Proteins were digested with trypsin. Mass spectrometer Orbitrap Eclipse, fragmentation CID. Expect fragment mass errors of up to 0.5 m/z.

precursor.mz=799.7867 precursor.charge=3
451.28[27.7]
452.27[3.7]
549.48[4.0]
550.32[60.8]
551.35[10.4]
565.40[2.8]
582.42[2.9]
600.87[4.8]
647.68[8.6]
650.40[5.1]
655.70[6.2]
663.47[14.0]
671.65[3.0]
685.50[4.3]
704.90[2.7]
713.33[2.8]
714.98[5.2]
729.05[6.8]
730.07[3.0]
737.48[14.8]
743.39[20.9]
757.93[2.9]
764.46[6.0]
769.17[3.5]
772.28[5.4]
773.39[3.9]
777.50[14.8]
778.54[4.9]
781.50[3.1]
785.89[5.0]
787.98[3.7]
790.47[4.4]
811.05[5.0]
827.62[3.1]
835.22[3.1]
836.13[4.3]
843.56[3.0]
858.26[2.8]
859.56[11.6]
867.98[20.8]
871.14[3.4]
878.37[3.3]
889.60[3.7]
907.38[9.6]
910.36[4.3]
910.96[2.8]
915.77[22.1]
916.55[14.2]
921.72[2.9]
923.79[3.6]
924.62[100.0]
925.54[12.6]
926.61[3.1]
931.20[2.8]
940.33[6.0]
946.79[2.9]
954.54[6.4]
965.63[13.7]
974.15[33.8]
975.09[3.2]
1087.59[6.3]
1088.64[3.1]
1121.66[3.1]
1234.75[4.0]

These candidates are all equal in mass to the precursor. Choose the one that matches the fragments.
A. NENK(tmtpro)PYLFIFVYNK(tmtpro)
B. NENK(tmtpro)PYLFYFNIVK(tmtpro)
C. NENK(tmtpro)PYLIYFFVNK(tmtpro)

B, i.e. NENK(tmtpro)PYLFYFNIVK(tmtpro). b and y ions matched: 12 for A, 14 for B and 9 for C.

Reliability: high, 99%
Fragment matches: 451.28 = y1, 452.27 = y1 isotope, 550.32 = y2, 551.35 = y2 isotope, 582.42 = b7++, 663.47 = y3, 737.48 = b9++, 777.50 = y4, 778.54 = y4 isotope, 790.47 = b4, 811.05 = b10++, 867.98 = b11++, 915.77 = b12-H2O++ or b12-NH3++, 924.62 = y5 or b12++, 974.15 = b13++, 1087.59 = y6, 1088.64 = y6 isotope, 1234.75 = y7